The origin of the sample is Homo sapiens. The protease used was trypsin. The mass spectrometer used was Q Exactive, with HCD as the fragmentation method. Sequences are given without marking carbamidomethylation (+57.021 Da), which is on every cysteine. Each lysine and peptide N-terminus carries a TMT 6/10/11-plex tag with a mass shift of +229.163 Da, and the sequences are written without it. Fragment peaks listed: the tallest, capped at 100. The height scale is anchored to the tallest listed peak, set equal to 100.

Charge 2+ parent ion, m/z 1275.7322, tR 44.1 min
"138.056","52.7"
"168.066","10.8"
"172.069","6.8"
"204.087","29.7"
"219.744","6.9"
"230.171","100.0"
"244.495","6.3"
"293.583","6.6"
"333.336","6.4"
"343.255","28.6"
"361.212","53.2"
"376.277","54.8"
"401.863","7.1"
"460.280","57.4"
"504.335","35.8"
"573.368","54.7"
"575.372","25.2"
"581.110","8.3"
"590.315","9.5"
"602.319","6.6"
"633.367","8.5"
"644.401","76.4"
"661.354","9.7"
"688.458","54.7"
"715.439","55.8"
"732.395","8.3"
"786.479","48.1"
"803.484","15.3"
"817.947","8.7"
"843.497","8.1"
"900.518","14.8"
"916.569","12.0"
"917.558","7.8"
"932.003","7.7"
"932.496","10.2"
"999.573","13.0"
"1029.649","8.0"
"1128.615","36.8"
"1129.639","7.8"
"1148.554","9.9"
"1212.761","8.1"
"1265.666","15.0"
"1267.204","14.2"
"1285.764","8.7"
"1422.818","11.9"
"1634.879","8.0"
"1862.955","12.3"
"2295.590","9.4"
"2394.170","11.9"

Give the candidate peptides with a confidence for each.
MVLAAAGGVEHQQLLDLAQK (confidence 0.99)

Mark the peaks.
376.277 (y1 +K), 504.335 (y2 +Q), 575.372 (y3 +A), 688.458 (y4 +L), 803.484 (y5 +D), 916.569 (y6 +L), 1029.649 (y7 +L), 1285.764 (y9 +QQ), 1422.818 (y10 +H), 361.212 (b1 +M), 460.280 (b2 +V), 573.368 (b3 +L), 644.401 (b4 +A), 715.439 (b5 +A), 786.479 (b6 +A), 843.497 (b7 +G), 900.518 (b8 +G), 999.573 (b9 +V), 1128.615 (b10 +E), 1634.879 (b14), 817.947 (b14²⁺), 932.003 (b16²⁺ +LD), 1267.204 (precursor-NH3²⁺), 230.171 (cleaved tag)